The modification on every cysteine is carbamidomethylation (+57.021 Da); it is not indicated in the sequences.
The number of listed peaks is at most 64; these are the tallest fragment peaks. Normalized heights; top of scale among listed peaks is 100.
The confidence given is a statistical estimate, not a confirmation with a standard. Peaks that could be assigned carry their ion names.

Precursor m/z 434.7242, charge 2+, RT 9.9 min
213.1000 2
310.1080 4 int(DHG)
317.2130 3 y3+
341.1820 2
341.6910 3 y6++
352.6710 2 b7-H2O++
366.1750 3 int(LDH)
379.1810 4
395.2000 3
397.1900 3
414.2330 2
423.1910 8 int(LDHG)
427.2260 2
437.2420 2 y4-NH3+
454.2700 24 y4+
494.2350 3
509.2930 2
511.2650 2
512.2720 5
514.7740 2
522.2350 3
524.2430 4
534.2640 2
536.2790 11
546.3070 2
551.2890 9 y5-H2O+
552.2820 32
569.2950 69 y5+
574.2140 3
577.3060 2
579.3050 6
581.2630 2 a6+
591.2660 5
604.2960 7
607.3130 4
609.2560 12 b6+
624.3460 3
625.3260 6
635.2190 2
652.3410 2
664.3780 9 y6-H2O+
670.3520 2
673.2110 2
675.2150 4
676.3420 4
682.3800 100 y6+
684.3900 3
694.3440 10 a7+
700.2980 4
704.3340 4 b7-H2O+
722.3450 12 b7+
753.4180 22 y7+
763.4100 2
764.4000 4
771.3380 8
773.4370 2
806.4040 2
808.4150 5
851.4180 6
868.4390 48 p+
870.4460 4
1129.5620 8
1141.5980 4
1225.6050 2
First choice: DALDHGIK - 0.99
Modifications: none; Molecular formula: C37H61N11O13; Cleavages seen: 7 of 7; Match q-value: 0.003; Source protein: Aconitate hydratase, mitochondrial (PDIGIT_LOCUS11642, A0A9W4UKW9); Species: Periconia digitata

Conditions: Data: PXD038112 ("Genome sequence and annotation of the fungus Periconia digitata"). Organism(s): Periconia digitata. Sample conditions: strain: Y3 (CNCM I-4278); material: mycelium. The protease used was trypsin. For these measurements the instrument was timsTOF Pro.